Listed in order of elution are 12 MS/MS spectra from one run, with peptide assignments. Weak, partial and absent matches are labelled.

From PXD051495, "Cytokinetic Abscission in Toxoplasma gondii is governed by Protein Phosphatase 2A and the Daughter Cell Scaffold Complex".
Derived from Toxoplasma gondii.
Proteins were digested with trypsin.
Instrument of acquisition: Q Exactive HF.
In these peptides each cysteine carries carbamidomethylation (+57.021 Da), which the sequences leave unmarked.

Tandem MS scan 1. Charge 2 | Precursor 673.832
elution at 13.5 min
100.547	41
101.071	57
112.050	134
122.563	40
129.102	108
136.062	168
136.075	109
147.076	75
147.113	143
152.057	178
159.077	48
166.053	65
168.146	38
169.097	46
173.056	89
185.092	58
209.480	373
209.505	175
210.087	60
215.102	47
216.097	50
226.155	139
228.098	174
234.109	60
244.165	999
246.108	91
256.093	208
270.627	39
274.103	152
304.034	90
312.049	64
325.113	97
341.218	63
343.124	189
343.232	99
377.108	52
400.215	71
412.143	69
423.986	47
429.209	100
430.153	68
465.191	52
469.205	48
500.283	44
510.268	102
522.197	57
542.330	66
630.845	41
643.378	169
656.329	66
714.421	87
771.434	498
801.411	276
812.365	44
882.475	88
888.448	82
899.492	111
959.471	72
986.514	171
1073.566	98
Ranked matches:
- DGTSSQGATGAAVPK: firm
Mods: none
Monoisotopic mass: 1345.6474 Da
Backbone bonds with an ion: 11 of 14
Protein: Eukaryotic translation initiation factor 2 subunit 1 (TGME49_313230, A0A125YGI3)
Fragment annotation:
m/z 101.071: imm. Q
m/z 129.102: y1-H2O
m/z 147.113: y1
m/z 159.077: int(GT)
m/z 173.056: b2
m/z 216.097: int(SQ)
m/z 226.155: y2-H2O
m/z 244.165: y2
m/z 246.108: a3
m/z 256.093: b3-H2O
m/z 274.103: b3
m/z 343.124: b4-H2O
m/z 343.232: y3
m/z 430.153: b5-H2O
m/z 542.330: y6
m/z 643.378: y7
m/z 714.421: y8
m/z 771.434: y9
m/z 882.475: y10-NH3
m/z 899.492: y10
m/z 986.514: y11
m/z 1073.566: y12

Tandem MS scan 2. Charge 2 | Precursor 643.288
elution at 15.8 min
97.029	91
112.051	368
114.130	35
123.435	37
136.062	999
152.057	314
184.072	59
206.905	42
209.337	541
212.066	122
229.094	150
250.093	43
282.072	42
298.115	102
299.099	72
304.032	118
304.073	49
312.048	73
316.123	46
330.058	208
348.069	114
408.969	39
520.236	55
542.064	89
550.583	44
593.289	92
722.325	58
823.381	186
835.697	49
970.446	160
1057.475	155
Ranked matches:
- NNSFTEETTSR: firm
Mods: none
Monoisotopic mass: 1284.5582 Da
Backbone bonds with an ion: 5 of 10
Protein: Aminopeptidase n, putative (TGME49_224460, S8EU57)
Fragment annotation:
m/z 212.066: b2-NH3
m/z 229.094: b2
m/z 298.115: b3-H2O
m/z 299.099: b3-NH3
m/z 316.123: b3
m/z 520.236: y9-H2O 2+
m/z 593.289: y5
m/z 722.325: y6
m/z 823.381: y7
m/z 970.446: y8
m/z 1057.475: y9

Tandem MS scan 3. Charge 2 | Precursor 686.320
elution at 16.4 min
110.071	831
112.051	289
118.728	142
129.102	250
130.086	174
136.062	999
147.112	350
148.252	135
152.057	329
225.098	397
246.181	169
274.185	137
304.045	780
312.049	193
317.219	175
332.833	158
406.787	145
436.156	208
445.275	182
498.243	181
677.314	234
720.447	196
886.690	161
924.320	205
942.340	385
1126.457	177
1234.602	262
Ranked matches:
- HSTDEDDAALAVK: firm
Mods: none
Monoisotopic mass: 1370.6314 Da
Backbone bonds with an ion: 6 of 12
Protein: Uncharacterized protein (TGME49_273905, S8EZ09)
Fragment annotation:
m/z 110.071: imm. H
m/z 129.102: y1-H2O
m/z 130.086: y1-NH3
m/z 147.112: y1
m/z 225.098: b2
m/z 246.181: y2
m/z 317.219: y3
m/z 436.156: b8 2+
m/z 677.314: p-H2O 2+
m/z 924.320: b9-H2O
m/z 942.340: b9
m/z 1126.457: b11

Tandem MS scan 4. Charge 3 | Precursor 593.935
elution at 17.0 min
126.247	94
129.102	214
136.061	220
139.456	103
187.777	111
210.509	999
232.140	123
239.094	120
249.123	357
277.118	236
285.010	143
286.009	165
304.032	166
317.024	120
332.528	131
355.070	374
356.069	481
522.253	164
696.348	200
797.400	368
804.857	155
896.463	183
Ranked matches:
- FEAGNM(+15.99)AM(+15.99)VTGGHNVGR: good
Mods: oxidation on M6 and oxidation on M8
Monoisotopic mass: 1778.7828 Da
Backbone bonds with an ion: 6 of 16
Protein: Ribosomal protein RPS4 (RPS4, A0A125YYJ1)
Fragment annotation:
m/z 232.140: y2
m/z 249.123: a2
m/z 277.118: b2
m/z 522.253: y10 2+
m/z 696.348: y7
m/z 797.400: y8
m/z 896.463: y9

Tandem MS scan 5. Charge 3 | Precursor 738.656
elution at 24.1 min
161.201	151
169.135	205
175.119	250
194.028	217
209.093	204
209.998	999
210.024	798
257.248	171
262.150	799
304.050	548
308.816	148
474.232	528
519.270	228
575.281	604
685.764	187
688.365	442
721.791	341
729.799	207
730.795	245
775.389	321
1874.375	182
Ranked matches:
- VPGQHVEADM(+15.99)DDESLTPDSR: good
Mods: oxidation on M10
Monoisotopic mass: 2212.9543 Da
Backbone bonds with an ion: 7 of 19
Protein: Heat shock protein 101, putative (TGME49_257990, S8GLC5)
Fragment annotation:
m/z 169.135: a2
m/z 175.119: y1
m/z 262.150: y2
m/z 474.232: y4
m/z 519.270: b5
m/z 575.281: y5
m/z 688.365: y6
m/z 775.389: y7

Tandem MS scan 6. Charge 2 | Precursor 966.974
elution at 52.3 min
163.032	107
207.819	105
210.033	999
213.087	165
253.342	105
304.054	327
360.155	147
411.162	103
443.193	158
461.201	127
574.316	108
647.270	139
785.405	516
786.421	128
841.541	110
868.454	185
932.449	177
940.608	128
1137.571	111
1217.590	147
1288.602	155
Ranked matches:
- IAPDFTADAVM(+15.99)PNGEIQK: good
Mods: oxidation on M11
Monoisotopic mass: 1931.9299 Da
Backbone bonds with an ion: 5 of 17
Protein: Peroxiredoxin PRX3 (PRX3, A0A125YZK4)
Fragment annotation:
m/z 360.155: int(PDF)
m/z 461.201: int(PDFT)
m/z 574.316: y5
m/z 785.405: y7
m/z 932.449: y8
m/z 1217.590: y11
m/z 1288.602: y12

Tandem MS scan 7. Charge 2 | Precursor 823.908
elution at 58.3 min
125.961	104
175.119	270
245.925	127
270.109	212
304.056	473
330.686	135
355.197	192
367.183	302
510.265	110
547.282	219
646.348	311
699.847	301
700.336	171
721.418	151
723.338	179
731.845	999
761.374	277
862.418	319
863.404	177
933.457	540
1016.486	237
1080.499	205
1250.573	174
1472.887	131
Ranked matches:
- ALPDGLM(+15.99)ATDVSGLDR: firm
Mods: oxidation on M7
Monoisotopic mass: 1645.7981 Da
Backbone bonds with an ion: 8 of 15
Protein: Alveolin domain containing intermediate filament IMC10 (ALV12, A0A125YHT9)
Fragment annotation:
m/z 175.119: y1
m/z 270.109: int(PDG)
m/z 547.282: y5
m/z 646.348: y6
m/z 699.847: y14-CH4SO 2+
m/z 723.338: y14-NH3 2+
m/z 731.845: y14 2+
m/z 761.374: y7
m/z 862.418: y8
m/z 933.457: y9
m/z 1080.499: y10

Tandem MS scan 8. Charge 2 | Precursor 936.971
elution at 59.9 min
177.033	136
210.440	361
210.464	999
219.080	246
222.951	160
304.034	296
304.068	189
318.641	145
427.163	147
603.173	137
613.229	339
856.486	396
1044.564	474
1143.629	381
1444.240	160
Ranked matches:
- EPAM(+15.99)ADVVSTPGLVDSIR: tentative
Fragment annotation:
m/z 427.163: b4-H2O
m/z 613.229: b6-H2O
m/z 856.486: y8
m/z 1044.564: y10
m/z 1143.629: y11

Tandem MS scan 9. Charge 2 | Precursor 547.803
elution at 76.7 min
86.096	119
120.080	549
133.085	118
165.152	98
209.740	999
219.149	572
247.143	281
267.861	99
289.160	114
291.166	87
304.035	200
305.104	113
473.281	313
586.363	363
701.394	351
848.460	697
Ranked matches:
- VFFDIAIGGR: good
Mods: none
Monoisotopic mass: 1093.5920 Da
Backbone bonds with an ion: 5 of 9
Fragment annotation:
m/z 86.096: imm. L/I
m/z 120.080: imm. F
m/z 219.149: a2
m/z 247.143: b2
m/z 289.160: y3
m/z 473.281: y5
m/z 586.363: y6
m/z 701.394: y7
m/z 848.460: y8

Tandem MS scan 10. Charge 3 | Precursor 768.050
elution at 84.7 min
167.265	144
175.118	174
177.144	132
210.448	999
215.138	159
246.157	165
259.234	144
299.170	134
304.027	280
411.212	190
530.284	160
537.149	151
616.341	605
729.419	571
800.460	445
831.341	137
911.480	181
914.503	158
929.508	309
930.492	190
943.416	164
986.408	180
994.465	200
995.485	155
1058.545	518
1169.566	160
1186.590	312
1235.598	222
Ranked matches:
- IEDGNNFGVGIQEEAIQELAR: good
Mods: none
Monoisotopic mass: 2301.1237 Da
Backbone bonds with an ion: 8 of 20
Protein: Subunit of proteaseome activator complex, putative (TGME49_251760, A0A125YQR3)
Fragment annotation:
m/z 175.118: y1
m/z 215.138: a2
m/z 246.157: y2
m/z 299.170: int(GIQ)
m/z 616.341: y5
m/z 729.419: y6
m/z 800.460: y7
m/z 911.480: y8-H2O
m/z 929.508: y8
m/z 986.408: b10-NH3
m/z 1058.545: y9
m/z 1169.566: y10-NH3
m/z 1186.590: y10

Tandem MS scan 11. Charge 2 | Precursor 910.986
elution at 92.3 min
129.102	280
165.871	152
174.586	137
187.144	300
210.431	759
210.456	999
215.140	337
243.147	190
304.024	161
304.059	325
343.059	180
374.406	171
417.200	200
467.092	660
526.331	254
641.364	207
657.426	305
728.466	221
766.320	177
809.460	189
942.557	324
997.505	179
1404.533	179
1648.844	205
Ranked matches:
- LTSDYDALDVANKIGII: good
Mods: none
Monoisotopic mass: 1819.9567 Da
Backbone bonds with an ion: 6 of 16
Protein: Ribosomal protein RPL23A (RPL23A, A0A125YU29)
Fragment annotation:
m/z 187.144: a2
m/z 215.140: b2
m/z 417.200: b4
m/z 657.426: y6
m/z 728.466: y7
m/z 766.320: b7
m/z 942.557: y9

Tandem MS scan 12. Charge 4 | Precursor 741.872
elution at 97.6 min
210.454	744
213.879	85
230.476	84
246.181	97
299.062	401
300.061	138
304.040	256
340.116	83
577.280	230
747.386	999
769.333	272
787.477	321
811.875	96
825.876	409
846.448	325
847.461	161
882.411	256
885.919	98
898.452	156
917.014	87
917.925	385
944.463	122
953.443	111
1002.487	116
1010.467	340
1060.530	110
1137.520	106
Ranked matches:
- TVSEHDM(+15.99)DQLLHDILAAGGVVGLDSEVK: good
Mods: oxidation on M7
Monoisotopic mass: 2963.4546 Da
Backbone bonds with an ion: 10 of 27
Protein: Microneme protein MIC5 (MIC5, S8GAQ8)
Fragment annotation:
m/z 246.181: y2
m/z 577.280: y5
m/z 747.386: y7
m/z 769.333: b13 2+
m/z 825.876: b14 2+
m/z 846.448: y8
m/z 882.411: b15 2+
m/z 917.925: b16 2+
m/z 944.463: b17-H2O 2+
m/z 953.443: b17 2+
m/z 1010.467: b19 2+